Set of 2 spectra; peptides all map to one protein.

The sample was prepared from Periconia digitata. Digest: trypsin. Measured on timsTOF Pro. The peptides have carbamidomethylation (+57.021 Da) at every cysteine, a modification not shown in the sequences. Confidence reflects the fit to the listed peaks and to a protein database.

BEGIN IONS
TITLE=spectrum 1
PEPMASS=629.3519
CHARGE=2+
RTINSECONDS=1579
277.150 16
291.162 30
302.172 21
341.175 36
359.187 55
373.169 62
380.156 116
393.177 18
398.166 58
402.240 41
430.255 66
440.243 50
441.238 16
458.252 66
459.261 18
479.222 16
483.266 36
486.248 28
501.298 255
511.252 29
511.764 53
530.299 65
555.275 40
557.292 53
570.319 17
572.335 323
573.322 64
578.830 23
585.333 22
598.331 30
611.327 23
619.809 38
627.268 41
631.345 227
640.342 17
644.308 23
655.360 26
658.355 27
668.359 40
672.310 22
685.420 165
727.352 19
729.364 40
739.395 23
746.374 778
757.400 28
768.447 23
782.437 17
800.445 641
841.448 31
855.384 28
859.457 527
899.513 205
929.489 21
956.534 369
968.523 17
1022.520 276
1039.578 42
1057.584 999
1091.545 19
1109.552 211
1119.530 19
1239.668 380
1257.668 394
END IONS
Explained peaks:
- y3, 291.162
- b3, 302.172
- b4-H2O, 341.175
- b4, 359.187
- TGVD internal, 373.169
- b5-H2O, 440.243
- b5, 458.252
- y5, 501.298
- b6-H2O, 555.275
- y12-NH3^2+, 570.319
- y6, 572.335
- y12^2+, 578.830
- b7-H2O, 668.359
- y7, 685.420
- b8-H2O, 739.395
- b8, 757.400
- y8-H2O, 782.437
- y8, 800.445
- y9, 899.513
- y10, 956.534
- y11-H2O, 1039.578
- y11, 1057.584
Peptide candidates:
1. TVTGVDIAPISGK (prob. 99%)

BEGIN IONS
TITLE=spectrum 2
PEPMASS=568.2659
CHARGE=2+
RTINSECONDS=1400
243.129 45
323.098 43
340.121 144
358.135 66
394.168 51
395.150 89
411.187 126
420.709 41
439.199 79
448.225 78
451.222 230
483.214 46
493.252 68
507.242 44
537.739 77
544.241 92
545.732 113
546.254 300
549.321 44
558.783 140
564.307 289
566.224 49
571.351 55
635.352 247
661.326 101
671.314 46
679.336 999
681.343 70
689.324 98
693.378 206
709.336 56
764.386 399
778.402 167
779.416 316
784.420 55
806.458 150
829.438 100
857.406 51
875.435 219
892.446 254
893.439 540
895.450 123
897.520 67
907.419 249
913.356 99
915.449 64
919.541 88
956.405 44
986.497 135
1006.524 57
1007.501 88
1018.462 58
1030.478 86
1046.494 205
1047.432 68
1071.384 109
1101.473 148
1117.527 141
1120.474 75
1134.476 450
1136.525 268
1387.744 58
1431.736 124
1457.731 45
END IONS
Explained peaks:
- b3-H2O, 340.121
- b3, 358.135
- y3, 451.222
- y4, 564.307
- y5-H2O, 661.326
- y5, 679.336
- y6, 778.402
- y7, 892.446
Peptide candidates:
1. ENNVDLFER (prob. 99%)

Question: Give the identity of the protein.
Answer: Actin-related protein 2/3 complex subunit (PDIGIT_LOCUS14867, A0A9W4UV15).

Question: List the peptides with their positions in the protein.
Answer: ENNVDLFER (31-39), TVTGVDIAPISGK (56-68).

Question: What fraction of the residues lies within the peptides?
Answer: Coverage 6% (22/363 residues).